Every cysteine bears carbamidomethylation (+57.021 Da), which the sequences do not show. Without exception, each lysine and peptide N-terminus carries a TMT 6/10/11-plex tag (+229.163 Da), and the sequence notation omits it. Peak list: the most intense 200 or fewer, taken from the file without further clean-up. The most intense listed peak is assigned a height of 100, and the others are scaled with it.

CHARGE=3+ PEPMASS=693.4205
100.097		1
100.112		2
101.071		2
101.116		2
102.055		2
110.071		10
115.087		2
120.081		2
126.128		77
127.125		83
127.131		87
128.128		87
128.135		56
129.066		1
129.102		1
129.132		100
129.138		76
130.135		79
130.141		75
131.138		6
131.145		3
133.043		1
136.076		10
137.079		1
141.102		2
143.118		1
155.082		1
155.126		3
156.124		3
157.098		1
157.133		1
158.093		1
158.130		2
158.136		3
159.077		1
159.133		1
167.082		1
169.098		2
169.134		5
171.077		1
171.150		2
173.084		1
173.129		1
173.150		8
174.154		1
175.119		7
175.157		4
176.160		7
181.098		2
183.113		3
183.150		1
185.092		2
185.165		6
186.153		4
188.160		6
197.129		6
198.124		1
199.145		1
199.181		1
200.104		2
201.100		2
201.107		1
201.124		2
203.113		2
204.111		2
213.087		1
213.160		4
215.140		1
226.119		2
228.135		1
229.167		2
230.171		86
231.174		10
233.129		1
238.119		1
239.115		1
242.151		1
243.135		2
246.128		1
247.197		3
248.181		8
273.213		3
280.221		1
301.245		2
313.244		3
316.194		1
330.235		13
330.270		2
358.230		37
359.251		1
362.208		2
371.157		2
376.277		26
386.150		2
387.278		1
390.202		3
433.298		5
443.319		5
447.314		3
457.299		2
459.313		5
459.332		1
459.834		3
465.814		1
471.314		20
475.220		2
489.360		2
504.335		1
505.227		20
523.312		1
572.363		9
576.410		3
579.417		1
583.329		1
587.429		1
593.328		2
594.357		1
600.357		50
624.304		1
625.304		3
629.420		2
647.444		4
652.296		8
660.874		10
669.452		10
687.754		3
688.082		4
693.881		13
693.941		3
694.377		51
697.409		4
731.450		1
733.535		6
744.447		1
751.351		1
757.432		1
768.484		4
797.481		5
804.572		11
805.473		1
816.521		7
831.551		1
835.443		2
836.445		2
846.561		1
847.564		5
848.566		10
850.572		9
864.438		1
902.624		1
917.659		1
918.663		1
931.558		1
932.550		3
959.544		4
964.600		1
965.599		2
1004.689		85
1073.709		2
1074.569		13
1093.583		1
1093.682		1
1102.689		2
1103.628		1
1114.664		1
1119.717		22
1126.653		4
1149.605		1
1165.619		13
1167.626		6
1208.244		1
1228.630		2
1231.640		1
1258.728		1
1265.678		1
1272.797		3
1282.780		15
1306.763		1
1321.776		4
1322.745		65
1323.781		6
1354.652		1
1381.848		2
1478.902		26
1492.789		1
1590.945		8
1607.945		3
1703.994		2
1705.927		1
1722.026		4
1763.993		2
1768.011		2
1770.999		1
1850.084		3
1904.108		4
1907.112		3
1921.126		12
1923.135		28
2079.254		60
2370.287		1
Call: QLEPVYN(+0.98)SLAKK 99%
PTMs: deamidation on N7 | Precursor mass error: +0.2 ppm | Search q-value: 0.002 | Protein match: Protein disulfide-isomerase A4 (PDIA4, P13667) | Protein positions: 560-571 | Species: Homo sapiens | Order taken from the database: none
Interpreted peaks: 101.071 immonium Q, 102.055 immonium E, 126.128 reporter, 127.125 reporter, 127.131 reporter, 128.128 reporter, 128.135 reporter, 129.132 reporter, 129.138 reporter, 130.135 reporter, 130.141 reporter, 131.138 reporter, 131.145 reporter, 136.076 immonium Y, 137.079 immonium Y isotope, 230.171 tag ion, 231.174 tag ion isotope, 330.235 a1, 358.230 b1, 359.251 y1-NH3, 376.277 y1, 443.319 a2, 459.332 y4^2, 471.314 b2, 475.220 PVYN(+0.98) internal, 572.363 a3, 583.329 b3-NH3, 600.357 b3, 629.420 SLAK internal, 697.409 b4, 733.535 y2, 804.572 y3, 917.659 y4, 918.663 y4 isotope, 959.544 b6, 1004.689 y5, 1074.569 b7, 1102.689 y6-NH3, 1119.717 y6, 1282.780 y7, 1381.848 y8, 1478.902 y9, 1607.945 y10, 1703.994 y11-NH3

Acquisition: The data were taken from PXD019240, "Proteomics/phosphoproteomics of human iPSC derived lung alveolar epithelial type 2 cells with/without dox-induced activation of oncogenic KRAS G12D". Organism of origin: Homo sapiens. Conditions of this sample: strain: iPSC line with NKX2-1 GFP and SFTPC tdTomato reporters; material: iPSC-derived alveolar epithelial type 2 cells; genotype: doxycycline-inducible KRAS G12D in AAVS1; extract: whole proteome; tmt mix: doxycycline vs vehicle. Protease used: trypsin. The mass spectrometer was Q Exactive HF-X. Note that fragments of known charge are reported as if singly charged.